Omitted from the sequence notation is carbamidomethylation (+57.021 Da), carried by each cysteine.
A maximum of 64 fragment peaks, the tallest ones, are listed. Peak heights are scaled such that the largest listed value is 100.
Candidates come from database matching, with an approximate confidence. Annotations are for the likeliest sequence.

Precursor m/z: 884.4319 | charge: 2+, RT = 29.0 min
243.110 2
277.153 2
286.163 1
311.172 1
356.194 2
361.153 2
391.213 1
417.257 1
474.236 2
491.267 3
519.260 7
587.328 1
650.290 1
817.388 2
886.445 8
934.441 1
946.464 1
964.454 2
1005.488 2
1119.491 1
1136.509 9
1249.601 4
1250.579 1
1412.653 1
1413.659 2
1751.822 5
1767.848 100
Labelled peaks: 1767.848: precursor, 1136.509: y(10), 519.260: b(5), 1249.601: y(11), 1413.659: y(12) M+1, 243.110: b(3), 356.194: b(4), 964.454: y(8), 817.388: y(7), 1119.491: y(10)-NH3, 1412.653: y(12), 946.464: y(8)-H2O, 417.257: y(3), 934.441: b(9)-NH3
Proposed peptide: AGNIYIGDFGNNDNKR (90%)
Modifications: none | Formula: C75H114N24O26 | From protein: Uncharacterized protein (SAMN05444388_102506, A0A1M5JFT4) | Protein positions: 100-115 | Protein's organism: Flavobacterium johnsoniae | Observed mass: 1766.849 Da | Residues the ladder does not order: A1-N3, G7-D8, G10-D13, N14-R16

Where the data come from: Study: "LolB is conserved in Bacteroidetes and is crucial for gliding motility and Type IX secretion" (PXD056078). This sample is of Flavobacterium johnsoniae origin. Enzymatic digestion was performed using trypsin. Measured on timsTOF Pro.